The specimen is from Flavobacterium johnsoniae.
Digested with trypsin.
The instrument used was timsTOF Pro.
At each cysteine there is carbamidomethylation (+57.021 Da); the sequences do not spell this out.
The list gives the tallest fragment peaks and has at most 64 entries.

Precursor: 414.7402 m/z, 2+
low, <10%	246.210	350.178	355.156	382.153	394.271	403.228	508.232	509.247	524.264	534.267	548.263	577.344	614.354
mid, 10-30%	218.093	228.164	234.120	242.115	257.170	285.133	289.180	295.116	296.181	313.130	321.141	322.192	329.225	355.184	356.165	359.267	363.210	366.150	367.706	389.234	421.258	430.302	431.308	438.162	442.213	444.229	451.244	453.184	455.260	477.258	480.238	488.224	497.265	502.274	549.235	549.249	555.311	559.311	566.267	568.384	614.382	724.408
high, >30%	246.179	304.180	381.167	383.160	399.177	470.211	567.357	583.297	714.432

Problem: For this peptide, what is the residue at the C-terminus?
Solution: Residue: lysine (K).

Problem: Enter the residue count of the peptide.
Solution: Length: 7 residues.

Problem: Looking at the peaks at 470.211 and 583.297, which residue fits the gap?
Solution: Measured gap 113.086 versus residue mass 113.084: a match to leucine or isoleucine (L/I).

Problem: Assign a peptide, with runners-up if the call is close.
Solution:
1. NFHAIVK [firm, 99%]

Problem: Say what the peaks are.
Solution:
a2 234.120
y2 246.179
int. FH 285.133
y3 359.267
b3-H2O 381.167
b3-NH3 382.153
b3 399.177
int. HAIV 421.258
y4 430.302
b4-NH3 453.184
b4 470.211
b5-NH3 566.267
y5 567.357
b5 583.297
y6 714.432

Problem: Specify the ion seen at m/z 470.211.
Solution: The ion b4 gives the peak at m/z 470.211; it corresponds to the first 4 residues (NFHA), charge 1+.